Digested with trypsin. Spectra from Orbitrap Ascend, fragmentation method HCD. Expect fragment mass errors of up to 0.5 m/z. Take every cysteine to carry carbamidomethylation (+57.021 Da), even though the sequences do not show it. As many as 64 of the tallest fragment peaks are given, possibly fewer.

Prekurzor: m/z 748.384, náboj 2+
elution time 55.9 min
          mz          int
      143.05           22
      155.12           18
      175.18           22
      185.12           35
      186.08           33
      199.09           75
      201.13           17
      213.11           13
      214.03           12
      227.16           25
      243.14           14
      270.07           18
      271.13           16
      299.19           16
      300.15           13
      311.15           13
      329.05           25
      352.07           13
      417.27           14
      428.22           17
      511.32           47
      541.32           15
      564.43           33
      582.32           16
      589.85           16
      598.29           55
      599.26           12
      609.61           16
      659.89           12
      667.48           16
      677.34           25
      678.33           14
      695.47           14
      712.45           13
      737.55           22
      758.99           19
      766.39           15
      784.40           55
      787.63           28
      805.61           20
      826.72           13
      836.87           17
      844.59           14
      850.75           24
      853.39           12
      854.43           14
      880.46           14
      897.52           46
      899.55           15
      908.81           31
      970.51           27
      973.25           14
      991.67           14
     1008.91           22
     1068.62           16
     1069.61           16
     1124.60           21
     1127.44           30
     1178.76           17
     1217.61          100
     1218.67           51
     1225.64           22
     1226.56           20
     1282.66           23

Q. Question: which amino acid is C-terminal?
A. Lysine (K)

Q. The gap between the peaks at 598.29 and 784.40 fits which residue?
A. Delta = 186.11; match: tryptophan (W) (residue mass 186.08).

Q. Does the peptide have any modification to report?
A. Yes. On the peptide: a heavy SILAC label on K15.

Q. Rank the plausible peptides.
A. GGGVTNLLWSPDGSK[Label:13C(6)15N(2)]
Confidence: 99%

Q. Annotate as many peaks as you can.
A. [(155.12, "y1"), (243.14, "a4"), (271.13, "b4"), (299.19, "y3"), (511.32, "y5"), (582.32, "b7-NH3"), (598.29, "y6"), (695.47, "b8-NH3"), (712.45, "b8"), (766.39, "y7-H2O"), (784.40, "y7"), (880.46, "b9-H2O or y8-NH3"), (897.52, "y8"), (1124.60, "y10"), (1225.64, "y11"), (1226.56, "y11 M+1")]

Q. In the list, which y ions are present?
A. y1, y3, y5, y6, y7, y8, y10 and y11.